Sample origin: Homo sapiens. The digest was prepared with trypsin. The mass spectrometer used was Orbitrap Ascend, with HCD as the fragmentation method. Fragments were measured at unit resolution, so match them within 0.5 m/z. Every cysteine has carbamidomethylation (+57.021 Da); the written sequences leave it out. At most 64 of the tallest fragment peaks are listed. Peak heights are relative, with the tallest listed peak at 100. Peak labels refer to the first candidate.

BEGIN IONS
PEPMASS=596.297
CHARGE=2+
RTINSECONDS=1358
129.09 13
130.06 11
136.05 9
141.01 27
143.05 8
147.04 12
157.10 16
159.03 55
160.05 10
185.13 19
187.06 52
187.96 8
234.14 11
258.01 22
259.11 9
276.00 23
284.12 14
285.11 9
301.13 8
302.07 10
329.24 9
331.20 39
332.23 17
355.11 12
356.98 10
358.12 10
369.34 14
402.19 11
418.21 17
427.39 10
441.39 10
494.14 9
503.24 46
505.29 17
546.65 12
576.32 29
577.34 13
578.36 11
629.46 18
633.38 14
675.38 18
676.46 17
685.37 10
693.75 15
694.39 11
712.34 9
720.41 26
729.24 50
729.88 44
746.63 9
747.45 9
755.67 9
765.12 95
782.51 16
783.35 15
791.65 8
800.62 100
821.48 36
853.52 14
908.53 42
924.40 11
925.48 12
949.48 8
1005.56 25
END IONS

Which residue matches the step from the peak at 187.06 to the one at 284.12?
The gap equals 97.06 and corresponds to proline (P), which has a residue mass of 97.05.

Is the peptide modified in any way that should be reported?
Yes, list a heavy SILAC label on R11.

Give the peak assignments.
185.13 [y1]; 369.34 [y3]; 633.38 [y5]; 720.41 [y6]; 821.48 [y7]; 908.53 [y8]; 1005.56 [y9]; 503.24 [y9²⁺]; 187.06 [b2]; 284.12 [b3]; 159.03 [a2]; 694.39 [a7]; 136.05 [immonium Y]

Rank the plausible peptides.
VSPSTSYTPSR(+10.01)
Reliability: 99%

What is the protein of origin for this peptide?
Mini-chromosome maintenance complex-binding protein (MCMBP, Q9BTE3), residues 153 to 163.

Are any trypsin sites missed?
There are none.

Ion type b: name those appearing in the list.
b2 and b3.

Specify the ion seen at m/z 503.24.
m/z 503.24, ion y9²⁺, the last 9 residues (PSTSYTPSR), charge 2+.